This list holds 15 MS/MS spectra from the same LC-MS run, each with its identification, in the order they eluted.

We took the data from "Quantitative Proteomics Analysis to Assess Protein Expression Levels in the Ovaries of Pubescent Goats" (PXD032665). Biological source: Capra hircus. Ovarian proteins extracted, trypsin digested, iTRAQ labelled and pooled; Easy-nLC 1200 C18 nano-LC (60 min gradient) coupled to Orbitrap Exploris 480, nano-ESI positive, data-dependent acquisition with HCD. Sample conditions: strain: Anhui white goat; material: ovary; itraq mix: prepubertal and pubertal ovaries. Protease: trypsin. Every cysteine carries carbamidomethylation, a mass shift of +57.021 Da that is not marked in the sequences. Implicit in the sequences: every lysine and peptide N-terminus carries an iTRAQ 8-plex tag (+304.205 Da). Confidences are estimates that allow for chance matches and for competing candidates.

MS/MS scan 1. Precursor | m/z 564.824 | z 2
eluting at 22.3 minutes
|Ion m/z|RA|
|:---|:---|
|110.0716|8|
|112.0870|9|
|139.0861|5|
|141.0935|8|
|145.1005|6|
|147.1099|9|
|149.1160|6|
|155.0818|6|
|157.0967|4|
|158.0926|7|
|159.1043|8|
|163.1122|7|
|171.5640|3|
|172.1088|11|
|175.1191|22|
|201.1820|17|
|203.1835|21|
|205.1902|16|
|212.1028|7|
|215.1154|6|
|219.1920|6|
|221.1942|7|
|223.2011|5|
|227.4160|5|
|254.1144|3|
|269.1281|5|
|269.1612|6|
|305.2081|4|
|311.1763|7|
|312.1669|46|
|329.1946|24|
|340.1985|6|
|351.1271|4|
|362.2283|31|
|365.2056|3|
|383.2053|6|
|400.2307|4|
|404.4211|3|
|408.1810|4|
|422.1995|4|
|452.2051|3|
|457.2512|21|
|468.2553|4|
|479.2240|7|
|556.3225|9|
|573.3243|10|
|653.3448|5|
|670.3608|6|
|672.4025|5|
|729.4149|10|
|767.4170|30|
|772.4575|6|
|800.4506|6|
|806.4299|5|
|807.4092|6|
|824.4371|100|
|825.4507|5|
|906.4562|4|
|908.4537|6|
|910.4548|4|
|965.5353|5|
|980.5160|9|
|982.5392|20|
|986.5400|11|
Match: GPNVGAPGR, 99%
Cleavages seen: 7 of 8
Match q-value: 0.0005
Neutral mass: 1127.633 Da
Annotated peaks:
y3-NH3	312.1669
b1	362.2283
y8	767.4170
y3	329.1946
y1	175.1191
y5	457.2512
b3	573.3243
b5	729.4149
imm R-NH3	112.0870
y6	556.3225
y1-NH3	158.0926
y4-NH3	383.2053
b6	800.4506
a6	772.4575
y7	670.3608
y2-NH3	215.1154
b4	672.4025
y7-NH3	653.3448
y4	400.2307

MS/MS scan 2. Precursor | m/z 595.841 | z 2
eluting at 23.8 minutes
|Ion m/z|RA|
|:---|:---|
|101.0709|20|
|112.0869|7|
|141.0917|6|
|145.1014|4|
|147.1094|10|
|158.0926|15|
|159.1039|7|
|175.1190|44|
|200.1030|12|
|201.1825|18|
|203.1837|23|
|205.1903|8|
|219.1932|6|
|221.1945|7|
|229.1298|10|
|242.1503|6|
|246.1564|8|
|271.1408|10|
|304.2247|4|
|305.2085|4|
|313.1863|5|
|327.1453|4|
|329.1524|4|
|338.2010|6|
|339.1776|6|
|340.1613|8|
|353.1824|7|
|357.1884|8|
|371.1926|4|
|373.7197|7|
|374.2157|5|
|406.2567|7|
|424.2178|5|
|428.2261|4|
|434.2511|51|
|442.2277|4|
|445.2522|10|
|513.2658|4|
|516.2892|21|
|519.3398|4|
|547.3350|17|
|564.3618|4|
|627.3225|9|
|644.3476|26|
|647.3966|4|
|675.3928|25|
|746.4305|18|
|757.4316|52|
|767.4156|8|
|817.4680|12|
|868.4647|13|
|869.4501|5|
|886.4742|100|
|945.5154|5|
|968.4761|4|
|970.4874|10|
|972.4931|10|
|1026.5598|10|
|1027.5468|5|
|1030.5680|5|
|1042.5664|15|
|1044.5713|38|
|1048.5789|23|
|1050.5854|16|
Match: ELQAAQAR, 99%
Cleavages seen: 7 of 7
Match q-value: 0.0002
Neutral mass: 1189.667 Da
Annotated peaks:
y7	757.4316
b1	434.2511
y1	175.1190
y6	644.3476
b3	675.3928
y5	516.2892
imm Q	101.0709
b4	746.4305
b2	547.3350
y1-NH3	158.0926
internal QA	200.1030
b5	817.4680
y2-NH3	229.1298
y4	445.2522
internal QAA	271.1408
y6-NH3	627.3225
y2	246.1564
y3-NH3	357.1884
imm R-NH3	112.0869
a1	406.2567
internal LQ	242.1503
y3	374.2157
internal LQA	313.1863
b6	945.5154
y4-NH3	428.2261
a2	519.3398
a3	647.3966

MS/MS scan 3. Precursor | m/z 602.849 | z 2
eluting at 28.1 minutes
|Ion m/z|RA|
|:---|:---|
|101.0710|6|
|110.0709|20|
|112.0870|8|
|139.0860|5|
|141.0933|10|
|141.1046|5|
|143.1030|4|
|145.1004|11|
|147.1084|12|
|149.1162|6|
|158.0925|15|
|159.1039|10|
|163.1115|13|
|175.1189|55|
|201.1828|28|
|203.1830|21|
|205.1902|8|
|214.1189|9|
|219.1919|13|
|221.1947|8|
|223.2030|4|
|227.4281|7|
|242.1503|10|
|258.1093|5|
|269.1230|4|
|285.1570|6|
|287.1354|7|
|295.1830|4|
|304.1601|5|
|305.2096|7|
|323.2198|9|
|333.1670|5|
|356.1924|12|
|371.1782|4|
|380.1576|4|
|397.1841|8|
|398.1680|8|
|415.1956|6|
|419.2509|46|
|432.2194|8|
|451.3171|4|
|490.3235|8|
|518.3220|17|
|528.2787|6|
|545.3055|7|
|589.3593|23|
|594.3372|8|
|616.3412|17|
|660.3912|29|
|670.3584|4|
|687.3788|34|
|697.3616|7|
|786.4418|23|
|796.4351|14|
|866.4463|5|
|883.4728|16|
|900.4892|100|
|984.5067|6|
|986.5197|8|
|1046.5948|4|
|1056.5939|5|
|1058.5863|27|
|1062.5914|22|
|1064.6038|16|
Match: NVAALQER, 99%
Cleavages seen: 7 of 7
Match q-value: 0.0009
Neutral mass: 1203.683 Da
Annotated peaks:
y1	175.1189
b1	419.2509
y6	687.3788
b4	660.3912
b3	589.3593
y7	786.4418
b2	518.3220
y5	616.3412
y1-NH3	158.0925
internal VAA	242.1503
a2	490.3235
imm R-NH3	112.0870
y3	432.2194
precursor-NH3++	594.3372
y2-NH3	287.1354
intact tag	305.2096
y4	545.3055
y3-NH3	415.1956
imm Q	101.0710
y4-NH3	528.2787
y2	304.1601
y6-NH3	670.3584

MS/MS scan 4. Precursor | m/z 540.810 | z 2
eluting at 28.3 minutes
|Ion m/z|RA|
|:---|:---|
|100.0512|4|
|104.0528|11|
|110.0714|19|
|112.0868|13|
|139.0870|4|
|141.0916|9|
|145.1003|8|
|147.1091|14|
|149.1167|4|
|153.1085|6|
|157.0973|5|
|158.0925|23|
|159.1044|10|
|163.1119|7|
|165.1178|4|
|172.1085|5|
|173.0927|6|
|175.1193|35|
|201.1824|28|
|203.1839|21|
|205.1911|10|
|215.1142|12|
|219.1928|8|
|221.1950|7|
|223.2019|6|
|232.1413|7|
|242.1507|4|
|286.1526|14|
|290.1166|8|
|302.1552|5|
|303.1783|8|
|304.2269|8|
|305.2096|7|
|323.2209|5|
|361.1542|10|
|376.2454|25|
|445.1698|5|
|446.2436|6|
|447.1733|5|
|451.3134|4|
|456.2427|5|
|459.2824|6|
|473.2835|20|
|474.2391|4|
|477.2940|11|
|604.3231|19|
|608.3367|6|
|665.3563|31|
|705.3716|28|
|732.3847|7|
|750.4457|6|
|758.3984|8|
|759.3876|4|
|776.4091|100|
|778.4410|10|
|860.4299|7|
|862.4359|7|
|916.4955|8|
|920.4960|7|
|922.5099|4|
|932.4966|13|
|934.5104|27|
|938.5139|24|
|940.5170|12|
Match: ATMGLAGR, 99%
Cleavages seen: 7 of 7
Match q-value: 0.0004
Neutral mass: 1079.605 Da
Annotated peaks:
y1	175.1193
b4	665.3563
y7	705.3716
b1	376.2454
y1-NH3	158.0925
y5	473.2835
y6	604.3231
y3-NH3	286.1526
imm R-NH3	112.0868
y2-NH3	215.1142
b2	477.2940
imm M	104.0528
b5	778.4410
internal TMG	290.1166
y3	303.1783
y2	232.1413
intact tag	305.2096
b2-H2O	459.2824
a5	750.4457
b3	608.3367
internal MGL	302.1552
internal GLA	242.1507

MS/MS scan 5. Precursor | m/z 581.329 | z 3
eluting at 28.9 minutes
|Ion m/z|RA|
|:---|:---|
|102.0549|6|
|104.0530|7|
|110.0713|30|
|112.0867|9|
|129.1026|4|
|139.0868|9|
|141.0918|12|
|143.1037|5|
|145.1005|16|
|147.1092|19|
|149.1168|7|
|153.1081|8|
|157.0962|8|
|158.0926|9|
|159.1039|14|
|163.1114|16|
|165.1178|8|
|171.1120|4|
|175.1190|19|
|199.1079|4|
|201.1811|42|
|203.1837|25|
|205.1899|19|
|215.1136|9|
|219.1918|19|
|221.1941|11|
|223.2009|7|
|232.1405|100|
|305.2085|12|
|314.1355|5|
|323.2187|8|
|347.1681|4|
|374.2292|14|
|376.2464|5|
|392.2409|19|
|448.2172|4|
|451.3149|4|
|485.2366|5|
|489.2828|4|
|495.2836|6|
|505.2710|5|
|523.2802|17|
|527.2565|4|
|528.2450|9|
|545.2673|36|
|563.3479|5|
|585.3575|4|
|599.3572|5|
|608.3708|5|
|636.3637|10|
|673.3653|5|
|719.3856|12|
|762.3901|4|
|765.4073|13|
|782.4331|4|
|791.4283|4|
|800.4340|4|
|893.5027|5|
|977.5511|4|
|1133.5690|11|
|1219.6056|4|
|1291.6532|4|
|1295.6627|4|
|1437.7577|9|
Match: SMLEKPTDGR, 99%
Cleavages seen: 9 of 9
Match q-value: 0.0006
Neutral mass: 1740.965 Da
Annotated peaks:
y2	232.1405
y5	545.2673
b1	392.2409
y1	175.1190
b2	523.2802
b4	765.4073
intact tag	305.2085
b3	636.3637
y2-NH3	215.1136
y1-NH3	158.0926
imm R-NH3	112.0867
y5-NH3	528.2450
imm M	104.0530
a2	495.2836
imm E	102.0549
a3	608.3708
b2-H2O	505.2710
b5++	599.3572
internal PTD	314.1355
y6	977.5511
y6++	489.2828
y4	448.2172
y3	347.1681
y5-H2O	527.2565

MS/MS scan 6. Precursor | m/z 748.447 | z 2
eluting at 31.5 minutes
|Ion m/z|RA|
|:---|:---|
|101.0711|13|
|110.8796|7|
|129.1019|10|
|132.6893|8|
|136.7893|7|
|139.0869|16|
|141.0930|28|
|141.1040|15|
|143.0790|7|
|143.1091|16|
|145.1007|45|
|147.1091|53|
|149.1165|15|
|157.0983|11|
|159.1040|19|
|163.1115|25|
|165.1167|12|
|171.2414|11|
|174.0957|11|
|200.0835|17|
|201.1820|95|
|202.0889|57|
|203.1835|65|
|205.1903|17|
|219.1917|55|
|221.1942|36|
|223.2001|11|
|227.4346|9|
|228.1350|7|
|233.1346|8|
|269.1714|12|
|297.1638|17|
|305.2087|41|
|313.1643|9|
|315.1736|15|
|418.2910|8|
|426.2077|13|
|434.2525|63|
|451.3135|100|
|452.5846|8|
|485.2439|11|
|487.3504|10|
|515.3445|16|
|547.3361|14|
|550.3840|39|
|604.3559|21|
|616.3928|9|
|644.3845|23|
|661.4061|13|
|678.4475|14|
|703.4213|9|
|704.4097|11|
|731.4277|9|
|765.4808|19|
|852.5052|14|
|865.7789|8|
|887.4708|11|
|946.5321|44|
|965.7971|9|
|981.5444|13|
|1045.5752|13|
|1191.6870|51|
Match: PLESSQVK, 85%; or something unlisted, 15%
Cleavages seen: 6 of 7
Neutral mass: 1494.879 Da
Annotated peaks:
y1	451.3135
b6	946.5321
intact tag	305.2087
y2	550.3840
b3	644.3845
y4	765.4808
b2	515.3445
y3	678.4475
y5	852.5052
y6	981.5444
b7	1045.5752
imm Q	101.0711
y3-NH3	661.4061
a2	487.3504
a3	616.3928
a4	703.4213
b4	731.4277

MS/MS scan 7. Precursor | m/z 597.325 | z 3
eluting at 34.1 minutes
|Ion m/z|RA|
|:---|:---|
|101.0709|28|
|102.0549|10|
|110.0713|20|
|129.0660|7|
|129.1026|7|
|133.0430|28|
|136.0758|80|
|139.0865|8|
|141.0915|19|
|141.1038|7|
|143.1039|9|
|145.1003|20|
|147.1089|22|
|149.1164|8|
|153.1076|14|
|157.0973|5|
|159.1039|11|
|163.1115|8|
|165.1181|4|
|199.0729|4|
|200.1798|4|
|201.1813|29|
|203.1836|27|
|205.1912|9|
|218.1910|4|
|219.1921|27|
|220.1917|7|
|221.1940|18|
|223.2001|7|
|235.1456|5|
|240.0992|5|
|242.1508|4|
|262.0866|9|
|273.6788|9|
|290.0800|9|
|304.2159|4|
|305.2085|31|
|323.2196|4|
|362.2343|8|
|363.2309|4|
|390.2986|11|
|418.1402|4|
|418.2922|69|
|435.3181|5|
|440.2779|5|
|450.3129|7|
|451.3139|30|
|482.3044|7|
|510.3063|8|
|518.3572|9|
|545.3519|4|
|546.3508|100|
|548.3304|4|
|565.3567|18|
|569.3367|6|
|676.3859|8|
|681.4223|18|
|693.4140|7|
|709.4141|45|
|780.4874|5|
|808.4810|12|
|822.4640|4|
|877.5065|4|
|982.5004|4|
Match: IQYVCEQNK, 99%
Cleavages seen: 8 of 8
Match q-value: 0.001
Neutral mass: 1788.953 Da
Annotated peaks:
b2	546.3508
imm Y	136.0758
b1	418.2922
b3	709.4141
intact tag	305.2085
y1	451.3139
imm Q	101.0709
imm C(cam)	133.0430
y2	565.3567
a3	681.4223
b4	808.4810
a1	390.2986
imm E	102.0549
internal CE	290.0800
a2	518.3572
y3-NH3	676.3859
y3	693.4140
a4	780.4874
y2-NH3	548.3304
y4	822.4640

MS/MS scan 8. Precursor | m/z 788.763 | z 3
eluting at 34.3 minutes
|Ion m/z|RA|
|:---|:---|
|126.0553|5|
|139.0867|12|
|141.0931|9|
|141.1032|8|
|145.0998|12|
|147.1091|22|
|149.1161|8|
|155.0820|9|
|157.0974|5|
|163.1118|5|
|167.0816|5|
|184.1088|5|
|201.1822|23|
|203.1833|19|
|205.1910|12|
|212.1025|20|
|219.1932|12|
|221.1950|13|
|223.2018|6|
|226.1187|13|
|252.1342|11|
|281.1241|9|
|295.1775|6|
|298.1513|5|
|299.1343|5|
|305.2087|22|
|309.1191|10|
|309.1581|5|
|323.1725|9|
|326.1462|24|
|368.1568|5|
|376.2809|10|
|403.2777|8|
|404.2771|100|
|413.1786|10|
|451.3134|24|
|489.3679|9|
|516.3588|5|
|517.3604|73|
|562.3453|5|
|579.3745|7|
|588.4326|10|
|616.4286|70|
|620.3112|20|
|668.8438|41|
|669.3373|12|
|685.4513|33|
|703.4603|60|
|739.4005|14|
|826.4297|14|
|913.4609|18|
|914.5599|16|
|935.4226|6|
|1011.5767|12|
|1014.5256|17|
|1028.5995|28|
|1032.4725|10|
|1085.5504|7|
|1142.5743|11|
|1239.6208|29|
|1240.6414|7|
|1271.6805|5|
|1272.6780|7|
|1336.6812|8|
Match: VLVSPNNPPGATSSCQK, 99%
Cleavages seen: 15 of 16
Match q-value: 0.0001
Neutral mass: 2363.267 Da
Annotated peaks:
b1	404.2771
b2	517.3604
b3	616.4286
b4	703.4603
y10++	668.8438
b4-H2O	685.4513
y9	1239.6208
b7	1028.5995
internal PNN	326.1462
y1	451.3134
intact tag	305.2087
y9++	620.3112
internal PN	212.1025
y5	913.4609
y6	1014.5256
b6	914.5599
y4	826.4297
y3	739.4005
internal PGA	226.1187
b7-NH3	1011.5767
internal PPG	252.1342
y8	1142.5743
a3	588.4326
a1	376.2809
a2	489.3679
internal SPN-H2O	281.1241
internal PG	155.0820
y10	1336.6812
y7	1085.5504
y2	579.3745
y2-NH3	562.3453
internal SPN	299.1343

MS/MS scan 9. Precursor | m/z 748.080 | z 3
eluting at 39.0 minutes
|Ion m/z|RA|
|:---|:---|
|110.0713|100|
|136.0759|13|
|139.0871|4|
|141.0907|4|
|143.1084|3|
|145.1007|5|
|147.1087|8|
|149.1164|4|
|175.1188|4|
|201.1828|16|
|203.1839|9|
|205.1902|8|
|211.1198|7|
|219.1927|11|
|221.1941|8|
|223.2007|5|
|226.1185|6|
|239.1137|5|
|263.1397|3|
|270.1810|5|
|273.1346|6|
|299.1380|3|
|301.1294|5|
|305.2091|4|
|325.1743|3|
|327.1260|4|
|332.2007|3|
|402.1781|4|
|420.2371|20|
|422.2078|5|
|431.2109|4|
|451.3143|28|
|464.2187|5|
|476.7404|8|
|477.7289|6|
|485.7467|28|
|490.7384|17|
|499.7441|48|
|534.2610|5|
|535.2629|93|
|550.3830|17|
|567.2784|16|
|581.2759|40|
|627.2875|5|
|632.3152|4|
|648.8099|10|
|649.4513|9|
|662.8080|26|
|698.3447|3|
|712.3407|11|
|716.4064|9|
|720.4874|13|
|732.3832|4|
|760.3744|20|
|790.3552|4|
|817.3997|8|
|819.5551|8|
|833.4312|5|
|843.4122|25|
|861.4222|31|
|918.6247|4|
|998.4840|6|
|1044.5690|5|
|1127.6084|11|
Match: DDPQTHYYVVAVVK, 99%
Cleavages seen: 13 of 13
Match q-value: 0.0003
Neutral mass: 2241.218 Da
Annotated peaks:
imm H	110.0713
b2	535.2629
b6++	499.7441
b7++	581.2759
b5	861.4222
y1	451.3143
b8++	662.8080
b5-H2O	843.4122
b1	420.2371
b4	760.3744
b6-H2O++	490.7384
y2	550.3830
imm Y	136.0759
y4	720.4874
b9++	712.3407
y3	649.4513
y5	819.5551
internal TH-CO	211.1198
b6	998.4840
internal PQ	226.1185
internal HY-CO	273.1346
internal VVA	270.1810
internal HY	301.1294
a5	833.4312
internal TH	239.1137
internal PQTHY	627.2875
intact tag	305.2091
y6	918.6247
b3	632.3152
internal THY	402.1781
a4	732.3832
internal YV	263.1397

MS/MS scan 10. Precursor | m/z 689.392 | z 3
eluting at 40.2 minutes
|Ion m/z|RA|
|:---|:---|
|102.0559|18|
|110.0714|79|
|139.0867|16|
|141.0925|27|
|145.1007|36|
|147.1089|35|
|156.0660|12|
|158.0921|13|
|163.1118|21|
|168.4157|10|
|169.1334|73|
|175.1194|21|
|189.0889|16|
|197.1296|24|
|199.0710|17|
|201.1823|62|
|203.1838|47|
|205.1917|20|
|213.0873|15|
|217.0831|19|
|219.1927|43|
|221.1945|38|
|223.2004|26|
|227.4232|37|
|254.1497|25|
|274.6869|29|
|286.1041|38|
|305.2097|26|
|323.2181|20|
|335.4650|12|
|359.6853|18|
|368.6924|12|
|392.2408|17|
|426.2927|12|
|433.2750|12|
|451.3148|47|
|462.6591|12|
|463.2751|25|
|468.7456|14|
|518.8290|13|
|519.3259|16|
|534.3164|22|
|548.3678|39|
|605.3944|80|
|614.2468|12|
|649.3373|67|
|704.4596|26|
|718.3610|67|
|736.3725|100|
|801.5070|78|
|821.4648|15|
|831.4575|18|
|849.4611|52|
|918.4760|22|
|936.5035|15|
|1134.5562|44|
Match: SAADSISESIPVGPK, 99%
Cleavages seen: 11 of 14
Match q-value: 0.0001
Neutral mass: 2065.154 Da
Annotated peaks:
b5	736.3725
y3	605.3944
y5	801.5070
b4	649.3373
b5-H2O	718.3610
b6	849.4611
y1	451.3148
b9-H2O	1134.5562
y2	548.3678
y2++	274.6869
intact tag	305.2097
y4	704.4596
b2	463.2751
internal PVG	254.1497
b7-H2O	918.4760
b3	534.3164
b6-H2O	831.4575
b1	392.2408
a6	821.4648

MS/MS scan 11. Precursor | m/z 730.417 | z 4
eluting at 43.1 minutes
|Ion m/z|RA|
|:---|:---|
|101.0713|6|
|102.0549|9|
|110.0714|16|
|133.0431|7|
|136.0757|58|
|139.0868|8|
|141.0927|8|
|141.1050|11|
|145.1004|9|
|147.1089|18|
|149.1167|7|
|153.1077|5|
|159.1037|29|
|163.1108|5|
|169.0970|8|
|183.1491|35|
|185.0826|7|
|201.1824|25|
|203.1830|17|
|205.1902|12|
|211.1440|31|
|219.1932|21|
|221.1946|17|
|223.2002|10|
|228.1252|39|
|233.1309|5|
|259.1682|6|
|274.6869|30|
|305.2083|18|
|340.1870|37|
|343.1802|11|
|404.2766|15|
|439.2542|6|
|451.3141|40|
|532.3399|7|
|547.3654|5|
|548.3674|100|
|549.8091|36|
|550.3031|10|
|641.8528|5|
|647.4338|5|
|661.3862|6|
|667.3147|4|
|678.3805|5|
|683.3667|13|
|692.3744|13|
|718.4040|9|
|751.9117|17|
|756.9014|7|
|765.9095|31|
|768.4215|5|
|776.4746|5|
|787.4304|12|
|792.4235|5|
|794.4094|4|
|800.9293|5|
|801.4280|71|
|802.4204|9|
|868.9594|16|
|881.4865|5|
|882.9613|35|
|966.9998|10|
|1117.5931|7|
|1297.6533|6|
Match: SNCKPSTFAYPAPLEVPK, 90%
Cleavages seen: 11 of 17
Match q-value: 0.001
Neutral mass: 2917.639 Da
Annotated peaks:
y2	548.3674
b9++	801.4280
imm Y	136.0757
y1	451.3141
internal PLE	340.1870
b4++	549.8091
internal PL-CO	183.1491
b10++	882.9613
internal PL	211.1440
b8++	765.9095
y2++	274.6869
intact tag	305.2083
b7-H2O++	683.3667
b7++	692.3744
b12++	966.9998
imm E	102.0549
internal PA	169.0970
imm C(cam)	133.0431
b8-H2O++	756.9014
internal PLEV	439.2542
y4	776.4746
y3	647.4338
b9-H2O++	792.4235
b6++	641.8528

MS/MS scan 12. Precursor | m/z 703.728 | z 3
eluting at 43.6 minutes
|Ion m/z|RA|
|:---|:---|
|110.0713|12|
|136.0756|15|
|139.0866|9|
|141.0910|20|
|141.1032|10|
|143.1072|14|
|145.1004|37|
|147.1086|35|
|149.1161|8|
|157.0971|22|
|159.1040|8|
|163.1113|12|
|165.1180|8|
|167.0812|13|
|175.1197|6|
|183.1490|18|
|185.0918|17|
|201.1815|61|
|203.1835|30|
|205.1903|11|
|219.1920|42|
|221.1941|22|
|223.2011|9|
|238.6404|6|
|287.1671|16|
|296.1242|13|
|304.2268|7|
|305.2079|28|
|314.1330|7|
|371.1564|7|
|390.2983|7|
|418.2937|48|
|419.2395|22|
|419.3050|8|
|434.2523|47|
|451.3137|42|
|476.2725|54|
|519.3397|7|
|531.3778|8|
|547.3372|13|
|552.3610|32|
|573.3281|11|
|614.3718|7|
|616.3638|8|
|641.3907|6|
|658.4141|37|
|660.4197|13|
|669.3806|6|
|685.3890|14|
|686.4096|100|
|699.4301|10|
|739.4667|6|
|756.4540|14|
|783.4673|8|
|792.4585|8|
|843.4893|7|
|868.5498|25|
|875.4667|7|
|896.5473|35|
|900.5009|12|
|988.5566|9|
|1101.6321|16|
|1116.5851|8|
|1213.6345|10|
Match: NGPLPIPSEGSGFTK, 99%
Cleavages seen: 12 of 14
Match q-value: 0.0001
Neutral mass: 2108.162 Da
Annotated peaks:
b4	686.4096
b2	476.2725
y1	451.3137
a4	658.4141
b6	896.5473
y2	552.3610
a6	868.5498
y4	756.4540
internal PSE-H2O	296.1242
y6	900.5009
b3	573.3281
y9	1213.6345
y3	699.4301
y8	1116.5851
b5	783.4673
y5	843.4893
internal PSE	314.1330
internal PSEG	371.1564
b4-NH3	669.3806

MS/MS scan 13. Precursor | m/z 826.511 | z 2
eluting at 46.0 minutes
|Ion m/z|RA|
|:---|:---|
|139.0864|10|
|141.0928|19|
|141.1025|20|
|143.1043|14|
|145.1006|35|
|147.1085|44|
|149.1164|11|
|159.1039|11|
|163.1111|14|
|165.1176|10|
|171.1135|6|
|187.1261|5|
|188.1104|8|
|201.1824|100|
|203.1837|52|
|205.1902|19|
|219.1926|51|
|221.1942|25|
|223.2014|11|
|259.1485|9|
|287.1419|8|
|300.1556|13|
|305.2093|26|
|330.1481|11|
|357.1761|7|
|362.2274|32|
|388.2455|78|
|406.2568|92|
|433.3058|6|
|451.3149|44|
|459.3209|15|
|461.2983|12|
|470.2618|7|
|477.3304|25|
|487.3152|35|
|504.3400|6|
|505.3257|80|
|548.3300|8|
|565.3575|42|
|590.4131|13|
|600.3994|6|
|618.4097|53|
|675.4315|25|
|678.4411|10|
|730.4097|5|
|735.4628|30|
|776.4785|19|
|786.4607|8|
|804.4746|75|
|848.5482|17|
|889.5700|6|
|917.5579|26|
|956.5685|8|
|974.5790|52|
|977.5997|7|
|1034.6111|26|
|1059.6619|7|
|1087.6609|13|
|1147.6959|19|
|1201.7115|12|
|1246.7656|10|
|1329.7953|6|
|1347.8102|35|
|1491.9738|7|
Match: TVLGELGINK, 99%
Cleavages seen: 9 of 9
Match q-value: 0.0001
Neutral mass: 1651.007 Da
Annotated peaks:
b1	406.2568
b2	505.3257
b5	804.4746
b3	618.4097
b7	974.5790
y1	451.3149
y2	565.3575
b2-H2O	487.3152
y4	735.4628
intact tag	305.2093
y7	1034.6111
b6	917.5579
a2	477.3304
b4	675.4315
y8	1147.6959
a5	776.4785
y5	848.5482
a3	590.4131
internal LGE	300.1556
b8	1087.6609
b9	1201.7115
y9	1246.7656
y3	678.4411
b7-H2O	956.5685
y2-NH3	548.3300
b5-H2O	786.4607
internal GELG	357.1761
a8	1059.6619
y1-H2O	433.3058
b3-H2O	600.3994
internal LG	171.1135

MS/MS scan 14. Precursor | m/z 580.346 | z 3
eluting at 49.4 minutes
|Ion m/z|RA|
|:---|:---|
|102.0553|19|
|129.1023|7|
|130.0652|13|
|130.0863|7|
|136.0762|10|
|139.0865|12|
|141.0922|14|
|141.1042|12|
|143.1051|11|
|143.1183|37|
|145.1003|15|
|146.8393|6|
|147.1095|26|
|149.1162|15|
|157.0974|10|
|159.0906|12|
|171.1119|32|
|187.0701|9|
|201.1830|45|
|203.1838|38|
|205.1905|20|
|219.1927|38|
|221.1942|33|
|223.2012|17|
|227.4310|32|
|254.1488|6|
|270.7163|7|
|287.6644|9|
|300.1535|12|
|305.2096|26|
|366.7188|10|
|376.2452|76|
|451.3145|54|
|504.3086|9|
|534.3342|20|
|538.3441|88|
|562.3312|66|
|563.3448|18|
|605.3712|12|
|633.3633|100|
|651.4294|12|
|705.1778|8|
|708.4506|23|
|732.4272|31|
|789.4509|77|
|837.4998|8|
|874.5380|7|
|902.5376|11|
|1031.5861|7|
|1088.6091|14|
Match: AWAVGLEGLSK, 99%
Cleavages seen: 10 of 10
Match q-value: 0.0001
Neutral mass: 1738.016 Da
Annotated peaks:
b3	633.3633
y2	538.3441
b5	789.4509
b1	376.2452
b2	562.3312
y1	451.3145
internal AV-CO	143.1183
internal AV	171.1119
b4	732.4272
intact tag	305.2096
y4	708.4506
a2	534.3342
imm E	102.0553
b8	1088.6091
imm W	159.0906
y3	651.4294
a3	605.3712
internal GLE	300.1535
b6	902.5376
internal VG	157.0974
internal EG	187.0701
y7++	504.3086
y5	837.4998
a6	874.5380
internal VG-CO	129.1023
b7	1031.5861

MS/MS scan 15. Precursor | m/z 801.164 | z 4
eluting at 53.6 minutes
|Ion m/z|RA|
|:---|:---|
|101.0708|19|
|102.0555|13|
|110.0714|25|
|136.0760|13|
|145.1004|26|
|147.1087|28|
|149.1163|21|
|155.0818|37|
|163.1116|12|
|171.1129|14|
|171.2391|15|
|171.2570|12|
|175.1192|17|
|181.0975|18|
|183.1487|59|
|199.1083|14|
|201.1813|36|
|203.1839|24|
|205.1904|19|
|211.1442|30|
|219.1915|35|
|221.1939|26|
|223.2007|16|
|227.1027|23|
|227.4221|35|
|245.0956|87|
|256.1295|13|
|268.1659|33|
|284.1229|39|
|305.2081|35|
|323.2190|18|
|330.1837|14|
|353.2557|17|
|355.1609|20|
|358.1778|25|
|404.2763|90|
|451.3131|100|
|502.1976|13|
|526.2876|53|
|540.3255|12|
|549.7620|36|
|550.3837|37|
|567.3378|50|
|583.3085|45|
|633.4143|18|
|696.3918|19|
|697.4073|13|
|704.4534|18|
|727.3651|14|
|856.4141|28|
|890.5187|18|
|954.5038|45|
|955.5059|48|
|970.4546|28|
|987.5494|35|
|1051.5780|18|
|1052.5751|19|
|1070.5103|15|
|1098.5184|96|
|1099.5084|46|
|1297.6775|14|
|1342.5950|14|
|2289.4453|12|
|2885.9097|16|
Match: VYCENQPM(+15.99)LPIGLSDIPGEAM(+15.99)VK, 90%
Cleavages seen: 12 of 22
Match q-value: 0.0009
Neutral mass: 3200.627 Da
Annotated peaks:
y1	451.3131
b6	1098.5184
b1	404.2763
y7++	526.2876
b2	567.3378
y6 13C	955.5059
internal PIGLSD	583.3085
y6	954.5038
internal PGE	284.1229
y2	550.3837
intact tag	305.2081
internal PIG	268.1659
b5	970.4546
b4	856.4141
internal PM(+15.99)L	358.1778
internal PGEA	355.1609
y17++	1052.5751
imm Q	101.0708
y6-CH4SO	890.5187
y7	1051.5780
y4-CH4SO	704.4534
a6	1070.5103
b3	727.3651
b8	1342.5950
y3	697.4073
imm E	102.0555
imm Y	136.0760